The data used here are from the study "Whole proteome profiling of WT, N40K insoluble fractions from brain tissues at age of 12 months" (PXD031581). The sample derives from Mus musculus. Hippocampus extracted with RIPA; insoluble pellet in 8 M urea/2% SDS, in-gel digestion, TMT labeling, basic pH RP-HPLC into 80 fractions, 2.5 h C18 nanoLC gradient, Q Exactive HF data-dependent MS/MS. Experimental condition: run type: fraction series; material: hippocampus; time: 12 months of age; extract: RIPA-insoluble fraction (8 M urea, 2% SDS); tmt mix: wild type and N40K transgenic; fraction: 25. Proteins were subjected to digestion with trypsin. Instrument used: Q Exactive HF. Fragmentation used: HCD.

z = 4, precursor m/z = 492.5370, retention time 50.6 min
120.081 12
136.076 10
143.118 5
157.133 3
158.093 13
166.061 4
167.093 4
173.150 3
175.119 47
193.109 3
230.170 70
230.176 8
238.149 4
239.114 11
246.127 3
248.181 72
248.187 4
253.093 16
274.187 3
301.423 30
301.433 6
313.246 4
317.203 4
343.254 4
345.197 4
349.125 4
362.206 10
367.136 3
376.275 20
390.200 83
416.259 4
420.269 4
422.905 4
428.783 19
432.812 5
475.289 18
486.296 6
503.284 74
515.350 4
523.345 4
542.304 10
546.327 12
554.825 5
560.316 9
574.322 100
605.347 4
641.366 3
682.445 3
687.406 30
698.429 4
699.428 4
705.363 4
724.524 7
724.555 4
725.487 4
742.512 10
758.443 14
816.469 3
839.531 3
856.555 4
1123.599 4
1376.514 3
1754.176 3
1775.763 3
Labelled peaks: y(1) = 175.119 | y(4) = 742.512 | y(5) = 856.555 | y(5)++ = 428.783 | y(6)++ = 486.296 | y(7)++ = 554.825 | y(8)++ = 605.347 | b(1) = 390.200 | b(2) = 503.284 | b(3) = 574.322 | b(4) = 687.406 | b(5) = 758.443 | y(1)-NH3 = 158.093 | y(2)-NH3 = 515.350 | y(4)-NH3 = 725.487 | y(5)-NH3 = 839.531 | y(5)-NH3++ = 420.269 | a(1) = 362.206 | a(2) = 475.289 | a(3) = 546.327 | TH internal = 239.114 | HD internal = 253.093 | HDN internal = 367.136 | NPLK(+229.16) internal = 682.445 | tag ion = 230.170
Likeliest peptide: (+229.16)-C(+57.02)LALATHDNPLK(+229.16)R
Reliability: 0.99
Could also be: n/a
Mods: a TMT 6/10/11-plex tag on the N-terminus, carbamidomethylation on C1 and a TMT 6/10/11-plex tag on K12 | Molecular formula: C80[13C]8H149N23[15N]2O23S | Calculated monoisotopic mass: 1966.1188 Da | Explained intensity: 66% | Bonds covered: 10 of 12 | Taxon: Mus musculus | Neutral mass: 1966.119 Da | Residues whose order the peaks leave open: P10-K12